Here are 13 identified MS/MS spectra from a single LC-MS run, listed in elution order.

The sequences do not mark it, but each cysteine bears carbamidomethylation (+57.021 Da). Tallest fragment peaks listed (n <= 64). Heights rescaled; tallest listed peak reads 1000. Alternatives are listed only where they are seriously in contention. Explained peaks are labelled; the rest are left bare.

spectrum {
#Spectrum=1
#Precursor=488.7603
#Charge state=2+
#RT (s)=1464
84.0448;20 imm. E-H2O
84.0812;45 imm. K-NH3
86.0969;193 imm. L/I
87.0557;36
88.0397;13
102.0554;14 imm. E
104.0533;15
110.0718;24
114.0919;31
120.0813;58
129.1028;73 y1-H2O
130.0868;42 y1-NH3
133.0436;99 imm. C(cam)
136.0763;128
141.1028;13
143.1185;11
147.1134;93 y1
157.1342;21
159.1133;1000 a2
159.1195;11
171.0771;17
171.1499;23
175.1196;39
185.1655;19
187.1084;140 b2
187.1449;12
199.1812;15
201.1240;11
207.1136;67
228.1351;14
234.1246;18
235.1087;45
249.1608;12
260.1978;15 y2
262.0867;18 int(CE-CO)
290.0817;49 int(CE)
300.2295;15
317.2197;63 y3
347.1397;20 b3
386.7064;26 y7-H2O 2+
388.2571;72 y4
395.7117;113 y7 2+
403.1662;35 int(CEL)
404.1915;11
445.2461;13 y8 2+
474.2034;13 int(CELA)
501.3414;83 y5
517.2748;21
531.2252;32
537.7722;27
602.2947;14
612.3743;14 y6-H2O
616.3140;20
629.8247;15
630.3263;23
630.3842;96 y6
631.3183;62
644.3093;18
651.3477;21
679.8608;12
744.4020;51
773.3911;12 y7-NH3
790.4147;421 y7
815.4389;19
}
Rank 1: SVCELAGIK (0.99)
Explained intensity: 73%
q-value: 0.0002
Neutral mass: 975.506 Da
Residues the ladder does not order: none
Probably co-isolated: YAINLNDR, charge 2, m/z 489.75; its peaks: y1 175.12, b2 235.11, y3 404.19, y4 517.27, y5 631.32, y6 744.40, y7 815.44

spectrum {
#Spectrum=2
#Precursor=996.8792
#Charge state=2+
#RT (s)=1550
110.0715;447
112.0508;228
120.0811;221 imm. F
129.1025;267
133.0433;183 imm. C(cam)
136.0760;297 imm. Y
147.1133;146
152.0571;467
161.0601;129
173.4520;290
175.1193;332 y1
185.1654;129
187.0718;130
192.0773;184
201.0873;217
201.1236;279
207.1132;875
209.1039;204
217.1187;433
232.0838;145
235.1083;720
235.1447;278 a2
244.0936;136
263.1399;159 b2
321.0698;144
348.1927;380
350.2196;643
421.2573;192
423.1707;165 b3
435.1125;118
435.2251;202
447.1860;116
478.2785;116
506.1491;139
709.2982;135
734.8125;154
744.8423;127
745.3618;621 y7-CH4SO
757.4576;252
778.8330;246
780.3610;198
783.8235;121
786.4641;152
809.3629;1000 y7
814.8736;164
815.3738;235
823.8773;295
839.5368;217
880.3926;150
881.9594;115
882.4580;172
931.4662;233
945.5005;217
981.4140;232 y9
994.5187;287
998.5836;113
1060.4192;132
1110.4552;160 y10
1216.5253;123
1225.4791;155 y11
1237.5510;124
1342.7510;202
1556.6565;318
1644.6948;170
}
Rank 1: YVCCNADEGDPGAFM[Oxidation]DR (0.90)
Explained intensity: 24%
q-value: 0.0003
Neutral mass: 1991.744 Da
Residues the ladder does not order: Y1-V2, C4-A6, G9-D10, P11-D16

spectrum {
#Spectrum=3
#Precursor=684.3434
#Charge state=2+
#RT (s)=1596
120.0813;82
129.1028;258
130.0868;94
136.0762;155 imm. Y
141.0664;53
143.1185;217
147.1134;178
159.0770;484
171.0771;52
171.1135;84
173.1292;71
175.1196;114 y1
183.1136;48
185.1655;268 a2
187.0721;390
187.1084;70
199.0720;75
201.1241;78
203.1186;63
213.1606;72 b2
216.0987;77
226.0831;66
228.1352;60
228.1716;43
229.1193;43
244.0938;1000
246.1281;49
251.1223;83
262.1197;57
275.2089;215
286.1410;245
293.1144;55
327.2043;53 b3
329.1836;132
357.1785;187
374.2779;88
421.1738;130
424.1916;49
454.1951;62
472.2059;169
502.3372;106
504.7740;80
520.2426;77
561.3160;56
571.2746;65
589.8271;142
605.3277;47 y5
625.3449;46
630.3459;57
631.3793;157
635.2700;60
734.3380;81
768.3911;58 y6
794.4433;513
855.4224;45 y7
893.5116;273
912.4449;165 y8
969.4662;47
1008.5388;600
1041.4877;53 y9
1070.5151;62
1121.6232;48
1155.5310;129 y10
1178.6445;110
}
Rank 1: VINEGSYTLTDR (0.90)
Explained intensity: 13%
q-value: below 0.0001
Neutral mass: 1366.672 Da
Residues the ladder does not order: V1-I2, T8-D11

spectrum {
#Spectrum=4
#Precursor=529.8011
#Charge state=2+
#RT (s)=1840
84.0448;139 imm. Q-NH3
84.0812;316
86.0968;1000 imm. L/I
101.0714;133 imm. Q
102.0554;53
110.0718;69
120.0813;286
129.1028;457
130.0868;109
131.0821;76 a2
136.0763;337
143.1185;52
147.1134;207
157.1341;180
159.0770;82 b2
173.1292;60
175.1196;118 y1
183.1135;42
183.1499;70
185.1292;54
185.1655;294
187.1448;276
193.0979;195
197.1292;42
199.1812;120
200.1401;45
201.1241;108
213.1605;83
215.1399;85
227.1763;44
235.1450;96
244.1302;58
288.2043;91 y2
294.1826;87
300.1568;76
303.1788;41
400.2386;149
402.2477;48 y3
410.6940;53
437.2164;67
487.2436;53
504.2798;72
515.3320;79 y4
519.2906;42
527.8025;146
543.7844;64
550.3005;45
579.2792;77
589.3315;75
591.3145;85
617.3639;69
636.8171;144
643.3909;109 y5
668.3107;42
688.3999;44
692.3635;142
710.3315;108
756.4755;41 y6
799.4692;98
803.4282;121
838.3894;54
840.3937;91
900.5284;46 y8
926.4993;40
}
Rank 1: GTGSLQLNLR (0.99)
Explained intensity: 25%
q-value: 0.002
Neutral mass: 1057.588 Da
Residues the ladder does not order: G1-T2, G3-S4

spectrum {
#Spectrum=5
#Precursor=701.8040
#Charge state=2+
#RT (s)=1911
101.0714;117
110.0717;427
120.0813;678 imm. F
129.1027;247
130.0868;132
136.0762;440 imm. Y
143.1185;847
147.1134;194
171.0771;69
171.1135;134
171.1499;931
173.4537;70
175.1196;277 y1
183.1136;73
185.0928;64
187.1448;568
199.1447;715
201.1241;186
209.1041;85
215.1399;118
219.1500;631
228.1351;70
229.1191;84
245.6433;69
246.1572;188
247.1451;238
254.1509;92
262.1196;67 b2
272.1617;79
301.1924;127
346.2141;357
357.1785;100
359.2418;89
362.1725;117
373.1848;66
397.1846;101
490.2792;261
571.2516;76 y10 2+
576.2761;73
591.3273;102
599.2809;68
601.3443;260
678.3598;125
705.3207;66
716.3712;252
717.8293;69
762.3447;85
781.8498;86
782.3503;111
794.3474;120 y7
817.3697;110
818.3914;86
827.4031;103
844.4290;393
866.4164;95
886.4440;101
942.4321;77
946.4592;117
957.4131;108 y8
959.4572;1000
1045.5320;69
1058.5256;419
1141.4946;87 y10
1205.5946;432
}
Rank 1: FNPSYGFDNEGR (0.90)
Explained intensity: 13%
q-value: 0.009
Neutral mass: 1401.593 Da
Residues the ladder does not order: F1-N2, P3-S4, G6-G11
Probably co-isolated: DLQVQLEGTENR, charge 2, m/z 701.35; its peaks: b2 229.12, b3 357.18, y5 576.28, y6 705.32, y8 946.46, y9 1045.53

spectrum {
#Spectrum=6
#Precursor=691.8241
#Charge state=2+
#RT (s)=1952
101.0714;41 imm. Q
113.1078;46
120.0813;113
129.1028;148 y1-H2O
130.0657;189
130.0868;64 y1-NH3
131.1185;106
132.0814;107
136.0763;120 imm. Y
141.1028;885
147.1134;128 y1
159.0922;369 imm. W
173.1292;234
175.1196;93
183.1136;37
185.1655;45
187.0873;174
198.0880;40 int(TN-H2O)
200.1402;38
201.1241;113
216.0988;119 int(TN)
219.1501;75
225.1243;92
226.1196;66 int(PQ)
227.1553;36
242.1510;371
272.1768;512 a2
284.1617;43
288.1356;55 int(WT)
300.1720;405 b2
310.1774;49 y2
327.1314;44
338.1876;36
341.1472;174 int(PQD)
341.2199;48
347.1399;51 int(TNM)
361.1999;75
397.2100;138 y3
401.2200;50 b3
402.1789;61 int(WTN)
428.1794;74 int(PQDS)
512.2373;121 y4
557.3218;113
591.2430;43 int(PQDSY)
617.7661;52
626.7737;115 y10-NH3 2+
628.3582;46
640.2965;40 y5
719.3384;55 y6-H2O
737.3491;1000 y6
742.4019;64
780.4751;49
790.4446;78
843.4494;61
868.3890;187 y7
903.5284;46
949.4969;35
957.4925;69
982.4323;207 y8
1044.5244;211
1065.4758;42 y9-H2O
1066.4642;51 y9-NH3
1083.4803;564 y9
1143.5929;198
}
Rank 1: IWTNMPQDSYK (0.99)
Explained intensity: 56%
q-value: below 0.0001
Neutral mass: 1381.634 Da
Residues the ladder does not order: I1-W2

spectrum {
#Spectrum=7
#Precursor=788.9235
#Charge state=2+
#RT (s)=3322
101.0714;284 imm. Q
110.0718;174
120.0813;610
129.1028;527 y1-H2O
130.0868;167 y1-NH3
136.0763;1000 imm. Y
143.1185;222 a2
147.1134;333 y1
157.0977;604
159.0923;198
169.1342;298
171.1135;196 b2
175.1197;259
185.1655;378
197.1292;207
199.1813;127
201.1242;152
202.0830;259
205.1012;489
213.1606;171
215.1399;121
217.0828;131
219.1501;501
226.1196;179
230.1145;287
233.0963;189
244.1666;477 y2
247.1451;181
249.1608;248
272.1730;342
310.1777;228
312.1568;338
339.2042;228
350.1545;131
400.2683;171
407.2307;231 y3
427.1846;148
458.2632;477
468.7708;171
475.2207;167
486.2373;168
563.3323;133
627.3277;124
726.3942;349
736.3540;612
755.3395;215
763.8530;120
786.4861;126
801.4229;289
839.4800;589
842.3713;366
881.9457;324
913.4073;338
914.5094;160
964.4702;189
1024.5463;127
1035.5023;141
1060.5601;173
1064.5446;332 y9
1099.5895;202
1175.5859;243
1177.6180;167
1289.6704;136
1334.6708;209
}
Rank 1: VATQIANDMLLYPK (0.90)
Explained intensity: 22%
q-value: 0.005
Neutral mass: 1575.832 Da
Residues the ladder does not order: V1-A2, T3-I5, A6-L11
Probably co-isolated: LYGGVHVLPPYQQASGSDWYK, charge 3, m/z 789.06; its peaks: y2 310.18, b6 627.33, b7 726.39, y6 755.34, b8 839.48, y7 842.37, y8 913.41

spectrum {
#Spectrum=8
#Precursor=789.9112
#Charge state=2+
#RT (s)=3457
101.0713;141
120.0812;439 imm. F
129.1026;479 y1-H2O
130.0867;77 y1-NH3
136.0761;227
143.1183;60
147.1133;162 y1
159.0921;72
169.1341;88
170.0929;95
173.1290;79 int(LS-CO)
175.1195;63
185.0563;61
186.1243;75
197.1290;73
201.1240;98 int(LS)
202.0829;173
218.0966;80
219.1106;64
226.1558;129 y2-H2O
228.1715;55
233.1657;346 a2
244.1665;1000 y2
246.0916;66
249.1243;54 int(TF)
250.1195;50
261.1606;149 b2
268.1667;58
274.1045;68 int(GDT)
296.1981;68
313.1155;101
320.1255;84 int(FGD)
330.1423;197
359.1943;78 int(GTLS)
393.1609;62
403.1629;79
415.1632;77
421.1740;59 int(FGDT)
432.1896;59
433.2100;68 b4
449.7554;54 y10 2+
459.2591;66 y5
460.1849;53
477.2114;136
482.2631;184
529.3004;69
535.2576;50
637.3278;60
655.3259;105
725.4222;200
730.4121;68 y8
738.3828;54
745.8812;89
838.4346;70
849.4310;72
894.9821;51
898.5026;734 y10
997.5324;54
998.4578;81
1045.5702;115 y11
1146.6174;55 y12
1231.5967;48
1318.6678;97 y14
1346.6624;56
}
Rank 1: LFGDTFPAGTLSGAPK (0.99)
Explained intensity: 56%
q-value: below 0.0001
Neutral mass: 1577.808 Da
Residues the ladder does not order: L1-F2, G3-D4, P7-A8, G9-L11, S12-A14

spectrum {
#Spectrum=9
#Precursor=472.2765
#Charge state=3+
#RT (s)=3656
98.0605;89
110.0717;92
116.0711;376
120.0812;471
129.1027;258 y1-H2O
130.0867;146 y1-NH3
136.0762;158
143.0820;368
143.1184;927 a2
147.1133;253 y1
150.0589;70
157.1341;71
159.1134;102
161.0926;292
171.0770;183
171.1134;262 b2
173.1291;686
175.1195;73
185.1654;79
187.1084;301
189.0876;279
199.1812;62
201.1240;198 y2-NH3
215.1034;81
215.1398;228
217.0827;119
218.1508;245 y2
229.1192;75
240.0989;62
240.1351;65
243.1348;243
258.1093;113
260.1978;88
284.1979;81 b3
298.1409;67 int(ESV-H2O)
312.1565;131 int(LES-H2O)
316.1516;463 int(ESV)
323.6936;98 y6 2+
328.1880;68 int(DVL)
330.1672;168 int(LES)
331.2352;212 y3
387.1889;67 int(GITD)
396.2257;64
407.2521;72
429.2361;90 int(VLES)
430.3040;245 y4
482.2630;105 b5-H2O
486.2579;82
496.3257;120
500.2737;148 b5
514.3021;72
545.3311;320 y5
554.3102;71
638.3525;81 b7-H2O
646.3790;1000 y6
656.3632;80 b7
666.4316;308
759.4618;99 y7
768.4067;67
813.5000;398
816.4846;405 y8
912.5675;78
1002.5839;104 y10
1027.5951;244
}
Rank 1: AVLESVGITDVLAK (0.99)
Explained intensity: 50%
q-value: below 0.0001
Neutral mass: 1413.808 Da
Residues the ladder does not order: A1-V2

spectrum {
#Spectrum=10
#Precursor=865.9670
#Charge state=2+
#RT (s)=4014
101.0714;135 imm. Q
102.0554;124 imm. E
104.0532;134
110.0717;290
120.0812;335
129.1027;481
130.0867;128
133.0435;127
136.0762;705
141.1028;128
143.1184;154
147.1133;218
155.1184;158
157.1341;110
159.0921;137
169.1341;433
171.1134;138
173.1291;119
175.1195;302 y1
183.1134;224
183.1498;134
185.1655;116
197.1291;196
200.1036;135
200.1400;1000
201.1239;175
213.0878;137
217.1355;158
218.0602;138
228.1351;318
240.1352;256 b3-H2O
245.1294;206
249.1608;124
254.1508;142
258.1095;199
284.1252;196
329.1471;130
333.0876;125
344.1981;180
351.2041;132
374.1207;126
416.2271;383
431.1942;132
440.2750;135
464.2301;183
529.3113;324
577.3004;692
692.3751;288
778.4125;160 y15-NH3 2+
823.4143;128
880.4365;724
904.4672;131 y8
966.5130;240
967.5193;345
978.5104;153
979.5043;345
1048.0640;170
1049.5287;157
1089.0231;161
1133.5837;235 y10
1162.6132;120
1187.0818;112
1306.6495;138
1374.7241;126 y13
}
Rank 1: ASVVGAITQTTGEVLER (0.90)
Explained intensity: 10%
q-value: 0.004
Neutral mass: 1729.919 Da
Residues the ladder does not order: A1-V4, G5-I7, T8-Q9, T10-E16

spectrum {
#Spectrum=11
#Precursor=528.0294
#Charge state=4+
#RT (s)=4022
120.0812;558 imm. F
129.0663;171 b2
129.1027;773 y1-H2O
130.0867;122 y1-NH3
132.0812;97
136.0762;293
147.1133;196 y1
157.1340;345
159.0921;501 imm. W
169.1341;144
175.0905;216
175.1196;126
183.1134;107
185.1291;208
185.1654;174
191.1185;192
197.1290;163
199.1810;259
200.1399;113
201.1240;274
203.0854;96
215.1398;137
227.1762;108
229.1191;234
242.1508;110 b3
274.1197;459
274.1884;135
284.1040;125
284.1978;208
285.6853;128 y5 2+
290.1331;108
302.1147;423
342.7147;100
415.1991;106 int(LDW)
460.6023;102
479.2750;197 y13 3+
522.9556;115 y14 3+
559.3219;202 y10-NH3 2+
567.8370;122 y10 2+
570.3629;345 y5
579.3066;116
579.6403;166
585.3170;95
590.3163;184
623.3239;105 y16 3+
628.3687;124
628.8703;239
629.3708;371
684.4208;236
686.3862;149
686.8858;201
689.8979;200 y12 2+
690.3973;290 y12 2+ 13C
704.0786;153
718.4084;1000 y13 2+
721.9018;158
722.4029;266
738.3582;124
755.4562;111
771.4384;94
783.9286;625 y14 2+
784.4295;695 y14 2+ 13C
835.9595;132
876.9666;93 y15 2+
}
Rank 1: GALDWMGPFHDAIKPVVQK (0.99)
Explained intensity: 46%
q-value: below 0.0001
Neutral mass: 2108.088 Da
Residues the ladder does not order: G1-A2, P8-F9, H10-K14, P15-Q18

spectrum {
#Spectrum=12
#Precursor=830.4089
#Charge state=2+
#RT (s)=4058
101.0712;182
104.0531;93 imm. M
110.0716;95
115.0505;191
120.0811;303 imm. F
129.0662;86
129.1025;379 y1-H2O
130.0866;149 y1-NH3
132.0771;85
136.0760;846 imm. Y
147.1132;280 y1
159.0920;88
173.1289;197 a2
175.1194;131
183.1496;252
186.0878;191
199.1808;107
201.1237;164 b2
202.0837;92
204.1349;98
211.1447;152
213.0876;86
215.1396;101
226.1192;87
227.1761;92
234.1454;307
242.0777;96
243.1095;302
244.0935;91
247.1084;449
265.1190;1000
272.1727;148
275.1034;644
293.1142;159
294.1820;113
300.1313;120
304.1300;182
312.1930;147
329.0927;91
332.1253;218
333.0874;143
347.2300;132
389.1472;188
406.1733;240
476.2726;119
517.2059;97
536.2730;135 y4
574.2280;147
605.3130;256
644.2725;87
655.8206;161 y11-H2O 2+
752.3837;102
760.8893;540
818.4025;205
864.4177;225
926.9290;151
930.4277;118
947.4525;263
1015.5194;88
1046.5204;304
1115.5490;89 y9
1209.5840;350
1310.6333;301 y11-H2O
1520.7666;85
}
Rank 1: SIMNVTFVMTPEYK (0.90)
Explained intensity: 24%
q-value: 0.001
Neutral mass: 1658.803 Da
Residues the ladder does not order: S1-I2, M3-V5, T6-T10, P11-Y13

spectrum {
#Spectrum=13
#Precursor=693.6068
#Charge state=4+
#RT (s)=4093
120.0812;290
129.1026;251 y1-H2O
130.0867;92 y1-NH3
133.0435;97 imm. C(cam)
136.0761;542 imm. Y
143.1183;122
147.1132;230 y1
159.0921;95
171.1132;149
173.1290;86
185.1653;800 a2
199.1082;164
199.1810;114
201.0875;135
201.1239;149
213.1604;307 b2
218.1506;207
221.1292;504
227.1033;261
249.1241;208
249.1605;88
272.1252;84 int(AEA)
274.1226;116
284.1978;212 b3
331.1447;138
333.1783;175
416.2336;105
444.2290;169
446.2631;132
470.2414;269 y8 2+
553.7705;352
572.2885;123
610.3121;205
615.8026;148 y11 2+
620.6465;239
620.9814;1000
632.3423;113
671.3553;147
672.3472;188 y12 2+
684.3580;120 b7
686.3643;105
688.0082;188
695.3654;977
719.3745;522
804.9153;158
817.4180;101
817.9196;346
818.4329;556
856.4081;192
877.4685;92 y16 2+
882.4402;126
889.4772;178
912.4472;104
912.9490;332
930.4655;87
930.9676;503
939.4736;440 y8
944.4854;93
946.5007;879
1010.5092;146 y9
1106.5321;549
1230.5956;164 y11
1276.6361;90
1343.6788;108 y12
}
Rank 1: VIAEAEAYNGPSLIIGYAPCELHGVK (0.90)
Explained intensity: 27%
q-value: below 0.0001
Neutral mass: 2770.398 Da
Residues the ladder does not order: V1-I2, E4-A7, Y8-G10, P11-I14, G16-Y17, P19-V25

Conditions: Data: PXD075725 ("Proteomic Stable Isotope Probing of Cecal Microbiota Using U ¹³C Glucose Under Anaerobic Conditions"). Sample conditions: organism: mouse cecal microbiota; treatment: 100% U-13C glucose labelling; medium: deoxygenated M9 medium with 0.3 g/L sodium thioglycolate; setting: anaerobic incubation. Enzyme used for proteolysis: trypsin. Fragment spectra were generated by HCD and measured on Orbitrap Fusion Lumos.